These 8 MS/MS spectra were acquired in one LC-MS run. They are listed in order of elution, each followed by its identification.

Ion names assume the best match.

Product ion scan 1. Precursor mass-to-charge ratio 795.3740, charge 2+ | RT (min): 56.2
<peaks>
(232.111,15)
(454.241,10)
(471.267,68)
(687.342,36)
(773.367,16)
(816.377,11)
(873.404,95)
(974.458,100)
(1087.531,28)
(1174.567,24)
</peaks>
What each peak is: y4 = 471.267, y6 = 687.342, y7 = 816.377, y8 = 873.404, y9 = 974.458, y10 = 1087.531, y11 = 1174.567, y4-17 = 454.241
Proposed peptides:
#1 VDNSSLTGESEPQAR (probable, 90%)

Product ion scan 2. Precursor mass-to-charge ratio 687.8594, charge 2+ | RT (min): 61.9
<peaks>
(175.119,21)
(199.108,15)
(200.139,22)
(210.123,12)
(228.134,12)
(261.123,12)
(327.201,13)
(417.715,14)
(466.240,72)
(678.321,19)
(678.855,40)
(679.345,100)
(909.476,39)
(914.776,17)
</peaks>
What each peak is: y1 = 175.119, y4 = 466.240, y6 = 678.321, y7^2 = 417.715, b2 = 228.134, b3 = 327.201, b8 = 909.476, b2-18 = 210.123, a2 = 200.139, precursor-18^2 = 678.855, precursor-17^2 = 679.345
Proposed peptides:
#1 QVVVDRPDYAGR (confident, 99%)

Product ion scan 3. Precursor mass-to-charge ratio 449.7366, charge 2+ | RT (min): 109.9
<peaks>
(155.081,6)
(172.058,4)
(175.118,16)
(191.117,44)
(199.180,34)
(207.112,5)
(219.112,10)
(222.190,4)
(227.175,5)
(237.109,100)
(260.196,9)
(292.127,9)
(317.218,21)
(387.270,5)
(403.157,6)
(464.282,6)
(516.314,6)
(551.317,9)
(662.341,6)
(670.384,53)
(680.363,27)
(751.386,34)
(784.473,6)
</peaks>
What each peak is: y2 = 260.196, y3 = 317.218, y4 = 464.282, y5 = 551.317, y6 = 680.363, y7 = 751.386, b2 = 219.112, y6-18 = 662.341, a2 = 191.117, internal SFG = 292.127
Proposed peptides:
#1 FAESFGLK (confident, 99%)

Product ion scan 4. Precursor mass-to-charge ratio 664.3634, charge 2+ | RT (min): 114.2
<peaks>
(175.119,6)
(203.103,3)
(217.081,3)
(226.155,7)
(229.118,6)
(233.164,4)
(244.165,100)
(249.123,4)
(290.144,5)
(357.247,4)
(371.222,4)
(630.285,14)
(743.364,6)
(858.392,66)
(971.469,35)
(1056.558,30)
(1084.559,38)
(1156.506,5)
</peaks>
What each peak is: y2 = 244.165, y3 = 357.247, b6 = 630.285, b7 = 743.364, b8 = 858.392, b9 = 971.469, b10 = 1084.559, y2-18 = 226.155, a10 = 1056.558, internal ES = 217.081, internal LD = 229.118
Proposed peptides:
#1 REESGALDLLPK (probable, 90%)

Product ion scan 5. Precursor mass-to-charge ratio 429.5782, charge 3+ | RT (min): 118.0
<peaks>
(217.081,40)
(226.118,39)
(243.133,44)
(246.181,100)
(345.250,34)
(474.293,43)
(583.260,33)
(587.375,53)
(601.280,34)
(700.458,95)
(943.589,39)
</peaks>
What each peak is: y2 = 246.181, y3 = 345.250, y4 = 474.293, y5 = 587.375, y6 = 700.458, y8 = 943.589, internal LE = 243.133
Proposed peptides:
#1 VDEDKLLEVVK (confident, 99%)

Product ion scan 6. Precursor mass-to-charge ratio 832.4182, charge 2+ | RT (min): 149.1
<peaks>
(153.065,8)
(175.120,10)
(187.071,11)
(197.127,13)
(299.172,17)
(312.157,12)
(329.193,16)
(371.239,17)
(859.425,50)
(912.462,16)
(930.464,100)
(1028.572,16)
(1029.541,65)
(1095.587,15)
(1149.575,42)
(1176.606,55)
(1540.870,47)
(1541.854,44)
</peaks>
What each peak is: y1 = 175.120, y3 = 329.193, y8 = 859.425, y9 = 930.464, y10 = 1029.541, y11 = 1176.606, b2 = 187.071, y9-18 = 912.462
Proposed peptides:
#1 EGLSTFVASVDQTPGR (probable, 90%)

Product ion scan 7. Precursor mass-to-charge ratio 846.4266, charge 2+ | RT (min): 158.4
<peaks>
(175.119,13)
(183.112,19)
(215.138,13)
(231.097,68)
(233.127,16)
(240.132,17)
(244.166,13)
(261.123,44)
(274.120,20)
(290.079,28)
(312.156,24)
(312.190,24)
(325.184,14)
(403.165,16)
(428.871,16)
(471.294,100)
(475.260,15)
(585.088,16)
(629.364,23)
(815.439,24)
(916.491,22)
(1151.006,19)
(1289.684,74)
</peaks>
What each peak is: y4 = 471.294, y6 = 629.364, y7 = 815.439, y8 = 916.491, y11 = 1289.684, b2 = 274.120, b3 = 403.165, internal IT = 215.138, internal PY-28 = 233.127, internal PY = 261.123, internal C(+57.02)E = 290.079
Proposed peptides:
#1 IC(+57.02)EPYITWGTPNLK (probable, 90%)

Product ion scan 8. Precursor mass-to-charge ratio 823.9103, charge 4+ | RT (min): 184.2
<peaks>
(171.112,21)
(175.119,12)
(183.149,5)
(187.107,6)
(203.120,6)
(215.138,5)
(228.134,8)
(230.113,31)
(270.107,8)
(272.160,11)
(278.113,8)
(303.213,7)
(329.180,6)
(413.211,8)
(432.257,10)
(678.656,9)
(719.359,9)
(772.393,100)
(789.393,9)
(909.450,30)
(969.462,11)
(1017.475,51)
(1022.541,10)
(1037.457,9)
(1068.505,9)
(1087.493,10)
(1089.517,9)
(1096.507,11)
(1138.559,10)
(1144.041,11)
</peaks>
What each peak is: y1 = 175.119, y2 = 303.213, y3 = 432.257, y6 = 772.393, y7 = 909.450, y8 = 1022.541, y18^2 = 1017.475, y18^3 = 678.656, y20^2 = 1096.507, b2 = 171.112, b3 = 272.160, y20-18^2 = 1087.493, y21-18^2 = 1144.041, internal LT = 215.138, internal QV = 228.134, internal TQ = 230.113, internal PGD = 270.107, internal TQV = 329.180
Proposed peptides:
#1 GLTQVMSAVTLGTPGDAQELADDLHPQDEKR (probable, 90%)

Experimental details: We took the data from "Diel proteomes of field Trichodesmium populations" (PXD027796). Experimental condition: organism: Trichodesmium; material: colonies of mixed morphology; setting: open ocean surface, subtropical Atlantic; extract: SDS protein extract, tryptic digest. Protease used: trypsin. Acquisition instrument: Q Exactive HF.